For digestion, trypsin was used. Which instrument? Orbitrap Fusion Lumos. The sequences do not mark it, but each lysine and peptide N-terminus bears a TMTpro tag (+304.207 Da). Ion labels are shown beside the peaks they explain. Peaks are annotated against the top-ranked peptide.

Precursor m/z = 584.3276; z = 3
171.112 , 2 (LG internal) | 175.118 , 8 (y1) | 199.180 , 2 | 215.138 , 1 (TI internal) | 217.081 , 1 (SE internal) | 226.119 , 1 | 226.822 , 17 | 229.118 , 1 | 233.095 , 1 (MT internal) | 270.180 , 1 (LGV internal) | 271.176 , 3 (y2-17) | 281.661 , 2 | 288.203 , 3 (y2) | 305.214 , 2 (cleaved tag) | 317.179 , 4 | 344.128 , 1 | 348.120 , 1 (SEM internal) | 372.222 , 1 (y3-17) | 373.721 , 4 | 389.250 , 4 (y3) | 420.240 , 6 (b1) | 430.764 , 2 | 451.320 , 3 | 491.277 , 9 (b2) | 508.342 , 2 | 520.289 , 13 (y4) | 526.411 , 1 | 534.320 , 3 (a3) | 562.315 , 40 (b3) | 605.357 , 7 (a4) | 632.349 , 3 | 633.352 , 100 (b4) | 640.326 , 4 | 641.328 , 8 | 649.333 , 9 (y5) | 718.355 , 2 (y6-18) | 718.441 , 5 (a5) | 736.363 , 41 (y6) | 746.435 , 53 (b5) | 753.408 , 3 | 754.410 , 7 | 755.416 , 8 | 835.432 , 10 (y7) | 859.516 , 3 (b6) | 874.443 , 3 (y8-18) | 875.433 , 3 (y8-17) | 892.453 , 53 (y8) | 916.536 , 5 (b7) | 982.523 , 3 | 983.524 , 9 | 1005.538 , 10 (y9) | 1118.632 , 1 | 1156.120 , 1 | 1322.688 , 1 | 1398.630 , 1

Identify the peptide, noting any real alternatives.
DAAALLGVSEMTIR [firm, 99%]

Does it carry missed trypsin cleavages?
The peptide contains none.

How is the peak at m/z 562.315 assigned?
m/z: 562.315 | Ion: b3 | Description: the first 3 residues (DAA), charge 1+

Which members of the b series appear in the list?
b1, b2, b3, b4, b5, b6 and b7.

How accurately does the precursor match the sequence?
Theory gives m/z 584.3279; the error is then -0.6 ppm.